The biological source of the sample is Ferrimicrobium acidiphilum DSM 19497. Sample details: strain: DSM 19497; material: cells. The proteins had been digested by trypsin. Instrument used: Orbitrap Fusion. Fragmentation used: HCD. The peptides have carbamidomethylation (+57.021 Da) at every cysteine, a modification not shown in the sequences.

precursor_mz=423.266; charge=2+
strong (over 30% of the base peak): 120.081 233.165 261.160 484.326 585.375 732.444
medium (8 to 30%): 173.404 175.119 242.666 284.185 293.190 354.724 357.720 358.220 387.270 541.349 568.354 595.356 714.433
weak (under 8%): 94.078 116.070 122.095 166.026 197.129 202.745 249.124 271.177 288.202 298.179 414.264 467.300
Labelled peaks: 120.081 (immonium F) | 175.119 (y1) | 197.129 (internal-PV) | 233.165 (a2) | 242.666 (y4^2) | 249.124 (internal-FT) | 261.160 (b2) | 271.177 (y2-17) | 284.185 (y5-18^2) | 288.202 (y2) | 293.190 (y5^2) | 298.179 (internal-TPV) | 357.720 (y6-18^2) | 387.270 (y3) | 414.264 (parent-18^2) | 467.300 (y4-17) | 484.326 (y4) | 568.354 (y5-17) | 585.375 (y5) | 714.433 (y6-18) | 732.444 (y6)
Suggested sequence: LFTPVIR (99%)
PTMs: none
Chemical formula: C41H68N10O9
Backbone bonds with an ion: 6 of 6
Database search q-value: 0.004
Protein: Dihydrolipoyl dehydrogenase (pdhD1, A0A0D8FUU0)
Position in protein: 171-177
Taxon: Ferrimicrobium acidiphilum
Cleavage: one end was not made by the enzyme
Residues the ladder does not order: none